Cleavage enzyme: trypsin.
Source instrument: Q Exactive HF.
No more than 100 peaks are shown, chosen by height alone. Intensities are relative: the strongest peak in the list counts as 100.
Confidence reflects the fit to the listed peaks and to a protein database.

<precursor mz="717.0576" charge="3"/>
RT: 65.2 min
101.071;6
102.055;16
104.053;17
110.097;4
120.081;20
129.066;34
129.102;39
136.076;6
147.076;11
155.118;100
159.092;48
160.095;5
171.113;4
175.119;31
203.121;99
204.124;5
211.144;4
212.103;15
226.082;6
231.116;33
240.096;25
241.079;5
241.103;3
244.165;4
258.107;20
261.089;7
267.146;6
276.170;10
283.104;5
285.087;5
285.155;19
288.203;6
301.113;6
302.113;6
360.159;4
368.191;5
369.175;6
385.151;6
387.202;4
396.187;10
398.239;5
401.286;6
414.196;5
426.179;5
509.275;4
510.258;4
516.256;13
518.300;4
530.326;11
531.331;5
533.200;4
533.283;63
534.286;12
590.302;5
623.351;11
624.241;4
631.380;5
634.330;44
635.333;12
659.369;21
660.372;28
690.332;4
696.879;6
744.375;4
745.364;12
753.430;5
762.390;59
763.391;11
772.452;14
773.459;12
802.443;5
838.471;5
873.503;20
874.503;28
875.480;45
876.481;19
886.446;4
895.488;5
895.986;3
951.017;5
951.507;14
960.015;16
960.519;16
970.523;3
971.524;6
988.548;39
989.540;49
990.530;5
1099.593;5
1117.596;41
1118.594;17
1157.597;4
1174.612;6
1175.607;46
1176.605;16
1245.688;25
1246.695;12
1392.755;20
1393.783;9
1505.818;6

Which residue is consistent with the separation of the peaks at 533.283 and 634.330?
The gap amounts to 101.047; the matching residue is threonine (T) at residue mass 101.048.

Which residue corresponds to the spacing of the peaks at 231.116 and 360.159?
Here the gap is 129.043, a match for glutamate (E) with its residue mass of 129.043.

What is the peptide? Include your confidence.
- VMENGLLFKELLQTPNFR, near certain

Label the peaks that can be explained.
101.071 [Q immonium] | 102.055 [E immonium] | 104.053 [M immonium] | 120.081 [F immonium] | 171.113 [GL internal] | 175.119 [y1] | 203.121 [a2] | 204.124 [a2 13C] | 212.103 [PN internal] | 231.116 [b2] | 261.089 [ME internal] | 267.146 [y4^2+] | 276.170 [FK internal] | 283.104 [ENG-H2O internal] | 285.155 [NGL internal] | 301.113 [ENG internal] | 360.159 [b3] | 398.239 [NGLL internal] | 414.196 [ENGL internal] | 516.256 [y4-NH3] | 518.300 [LFKE internal] | 533.283 [y4] | 534.286 [y4 13C] | 623.351 [y10^2+] | 634.330 [y5] | 635.333 [y5 13C] | 696.879 [y11^2+] | 744.375 [y6-H2O] | 745.364 [y6-NH3] | 753.430 [y12^2+] | 762.390 [y6] | 763.391 [y6 13C] | 838.471 [y14^2+] | 875.480 [y7] | 876.481 [y7 13C] | 886.446 [b8-H2O] | 895.488 [y15^2+] | 895.986 [y15^2+ 13C] | 951.017 [y16-H2O^2+] | 951.507 [y16-NH3^2+] | 960.015 [y16^2+] | 960.519 [y16^2+ 13C] | 971.524 [y8-NH3] | 988.548 [y8] | 1099.593 [y9-H2O] | 1117.596 [y9] | 1118.594 [y9 13C] | 1245.688 [y10] | 1246.695 [y10 13C] | 1392.755 [y11] | 1505.818 [y12]

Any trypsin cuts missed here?
1 skipped, after K9.

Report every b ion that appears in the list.
b2 and b3.

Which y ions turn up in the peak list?
y1, y4, y5, y6, y7, y8, y9, y10, y11, y12, y14, y15 and y16.